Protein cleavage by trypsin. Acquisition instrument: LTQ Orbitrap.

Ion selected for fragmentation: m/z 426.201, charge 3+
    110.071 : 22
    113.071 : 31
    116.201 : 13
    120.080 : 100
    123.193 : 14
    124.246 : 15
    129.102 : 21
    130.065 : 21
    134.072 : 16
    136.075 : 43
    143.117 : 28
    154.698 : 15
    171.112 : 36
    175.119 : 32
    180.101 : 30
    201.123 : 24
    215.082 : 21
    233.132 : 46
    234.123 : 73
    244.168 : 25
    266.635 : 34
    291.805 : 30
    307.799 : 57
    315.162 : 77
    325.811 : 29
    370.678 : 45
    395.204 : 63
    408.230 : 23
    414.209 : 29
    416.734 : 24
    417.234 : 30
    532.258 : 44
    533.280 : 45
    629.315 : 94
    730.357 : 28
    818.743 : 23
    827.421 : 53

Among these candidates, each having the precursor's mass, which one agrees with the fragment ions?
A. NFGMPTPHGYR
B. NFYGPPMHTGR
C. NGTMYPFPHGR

A: NFGMPTPHGYR.

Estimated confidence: 99%
Peaks accounted for: {"H immonium": 110.071, "F immonium": 120.080, "Y immonium": 136.075, "y1": 175.119, "a2": 234.123, "y4++": 266.635, "y5++": 315.162, "y3": 395.204, "y7++": 414.209, "y4": 532.258, "y5": 629.315, "y6": 730.357, "y7": 827.421}